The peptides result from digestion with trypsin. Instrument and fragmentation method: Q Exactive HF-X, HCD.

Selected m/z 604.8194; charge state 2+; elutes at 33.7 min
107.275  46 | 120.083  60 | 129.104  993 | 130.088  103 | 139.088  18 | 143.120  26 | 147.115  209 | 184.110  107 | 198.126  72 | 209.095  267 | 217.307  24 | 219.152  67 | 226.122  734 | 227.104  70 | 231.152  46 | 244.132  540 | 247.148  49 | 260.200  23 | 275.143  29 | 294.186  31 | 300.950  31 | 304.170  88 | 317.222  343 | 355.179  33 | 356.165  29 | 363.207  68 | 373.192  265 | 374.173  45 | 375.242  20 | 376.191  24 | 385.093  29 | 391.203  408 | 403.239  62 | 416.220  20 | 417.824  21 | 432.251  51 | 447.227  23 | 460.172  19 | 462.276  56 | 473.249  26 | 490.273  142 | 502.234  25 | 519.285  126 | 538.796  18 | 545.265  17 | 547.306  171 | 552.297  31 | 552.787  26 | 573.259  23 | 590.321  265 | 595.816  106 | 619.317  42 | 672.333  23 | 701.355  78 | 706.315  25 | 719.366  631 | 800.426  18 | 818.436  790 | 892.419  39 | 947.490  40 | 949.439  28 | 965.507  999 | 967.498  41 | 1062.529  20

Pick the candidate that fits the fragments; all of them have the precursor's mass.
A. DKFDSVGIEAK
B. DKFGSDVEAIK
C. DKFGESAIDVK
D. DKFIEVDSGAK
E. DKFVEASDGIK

Option E. b and y ions with a match: 7 for A, 9 for B, 7 for C, 7 for D and 17 for E.

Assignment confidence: firm
Matched peaks: [(120.083, "immonium F"), (129.104, "y1-H2O+"), (130.088, "y1-NH3+"), (147.115, "y1+"), (219.152, "internal FV-CO"), (226.122, "b2-H2O+"), (227.104, "b2-NH3+"), (244.132, "b2+"), (247.148, "internal FV"), (260.200, "y2+"), (317.222, "y3+"), (363.207, "a3+"), (373.192, "b3-H2O+"), (374.173, "b3-NH3+"), (375.242, "internal KFV"), (376.191, "internal FVE"), (391.203, "b3+"), (432.251, "y4+"), (447.227, "internal FVEA"), (462.276, "a4+"), (473.249, "b4-NH3+"), (490.273, "b4+"), (519.285, "y5+"), (538.796, "y10-NH3++"), (547.306, "y10++"), (590.321, "y6+"), (595.816, "prec-H2O++"), (619.317, "b5+"), (701.355, "y7-H2O+"), (719.366, "y7+"), (800.426, "y8-H2O+"), (818.436, "y8+"), (892.419, "b8+"), (947.490, "y9-H2O+"), (949.439, "b9+"), (965.507, "y9+"), (1062.529, "b10+")]